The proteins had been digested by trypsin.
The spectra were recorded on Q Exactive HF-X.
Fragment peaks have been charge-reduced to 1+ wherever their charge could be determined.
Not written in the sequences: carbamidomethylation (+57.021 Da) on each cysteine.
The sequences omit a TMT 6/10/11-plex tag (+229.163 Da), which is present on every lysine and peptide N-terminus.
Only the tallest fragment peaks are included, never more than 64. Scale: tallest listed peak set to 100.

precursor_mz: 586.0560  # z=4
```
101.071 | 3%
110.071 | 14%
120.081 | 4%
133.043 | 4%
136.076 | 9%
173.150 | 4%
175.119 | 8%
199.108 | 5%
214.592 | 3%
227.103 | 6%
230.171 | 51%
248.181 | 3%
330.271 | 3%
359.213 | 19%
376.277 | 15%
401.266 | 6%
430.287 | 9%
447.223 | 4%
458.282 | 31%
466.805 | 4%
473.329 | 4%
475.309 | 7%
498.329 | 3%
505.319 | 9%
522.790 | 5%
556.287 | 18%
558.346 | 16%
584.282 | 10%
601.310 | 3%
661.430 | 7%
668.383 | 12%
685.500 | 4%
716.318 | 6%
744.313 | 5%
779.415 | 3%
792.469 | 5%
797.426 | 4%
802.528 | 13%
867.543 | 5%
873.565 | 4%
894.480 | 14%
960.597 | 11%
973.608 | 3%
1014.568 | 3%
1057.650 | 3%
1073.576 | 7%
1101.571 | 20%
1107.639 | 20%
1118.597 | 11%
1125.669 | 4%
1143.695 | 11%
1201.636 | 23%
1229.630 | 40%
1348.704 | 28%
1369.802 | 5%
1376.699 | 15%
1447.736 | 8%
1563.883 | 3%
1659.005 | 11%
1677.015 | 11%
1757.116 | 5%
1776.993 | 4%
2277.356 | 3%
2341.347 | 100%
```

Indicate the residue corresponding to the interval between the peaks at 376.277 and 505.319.
The gap comes to 129.042. The residue that fits is glutamate (E), residue mass 129.043.

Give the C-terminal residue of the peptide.
Lysine, K.

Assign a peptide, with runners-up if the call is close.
{"CGHCKQFAPEYEK": "99%"}

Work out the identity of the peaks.
376.277 (y1), 505.319 (y2), 668.383 (y3), 797.426 (y4), 894.480 (y5), 447.223 (b2), 584.282 (b3), 744.313 (b4), 1101.571 (b5), 1229.630 (b6), 1376.699 (b7), 1447.736 (b8), 779.415 (y4-H2O), 556.287 (a3), 716.318 (a4), 1073.576 (a5), 1201.636 (a6), 1348.704 (a7), 101.071 (Q immonium), 110.071 (H immonium), 120.081 (F immonium), 133.043 (C(cam) immonium), 136.076 (Y immonium), 230.171 (whole tag)

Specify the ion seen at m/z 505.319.
The identity of the m/z 505.319 peak is y2: the last 2 residues (EK), charge 1+.

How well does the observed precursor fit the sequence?
The deviation from the calculated m/z of 586.0564 is -0.6 ppm.

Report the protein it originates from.
Protein disulfide-isomerase A4 (PDIA4, P13667), residues 91 to 103.

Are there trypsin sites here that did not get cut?
Yes, 1; the enzyme did not cut after K5.